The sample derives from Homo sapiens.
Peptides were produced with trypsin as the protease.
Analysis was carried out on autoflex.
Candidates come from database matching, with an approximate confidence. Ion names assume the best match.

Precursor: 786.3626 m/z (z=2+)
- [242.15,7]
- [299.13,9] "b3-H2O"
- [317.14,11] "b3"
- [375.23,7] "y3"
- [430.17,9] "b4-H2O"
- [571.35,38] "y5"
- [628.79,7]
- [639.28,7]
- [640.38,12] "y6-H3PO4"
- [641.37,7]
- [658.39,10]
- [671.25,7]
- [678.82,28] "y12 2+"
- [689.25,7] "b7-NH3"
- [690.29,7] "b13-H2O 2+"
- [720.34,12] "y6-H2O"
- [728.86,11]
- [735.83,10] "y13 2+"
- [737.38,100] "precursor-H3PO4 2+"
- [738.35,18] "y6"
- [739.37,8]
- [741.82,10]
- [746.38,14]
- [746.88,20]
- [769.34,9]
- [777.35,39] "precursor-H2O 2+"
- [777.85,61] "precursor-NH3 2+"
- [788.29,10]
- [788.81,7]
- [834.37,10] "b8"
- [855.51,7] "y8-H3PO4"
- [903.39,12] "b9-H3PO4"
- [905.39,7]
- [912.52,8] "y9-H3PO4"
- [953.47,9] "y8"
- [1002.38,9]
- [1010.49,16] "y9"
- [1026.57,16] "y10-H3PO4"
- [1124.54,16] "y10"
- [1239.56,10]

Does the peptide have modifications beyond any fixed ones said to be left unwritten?
Yes. The peptide carries the following: phosphorylation on S9.

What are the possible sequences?
TNTMNGSKS(ph)PVISR
Estimated probability: 99%

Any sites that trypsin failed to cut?
The enzyme failed to cut after K8, giving a count of 1.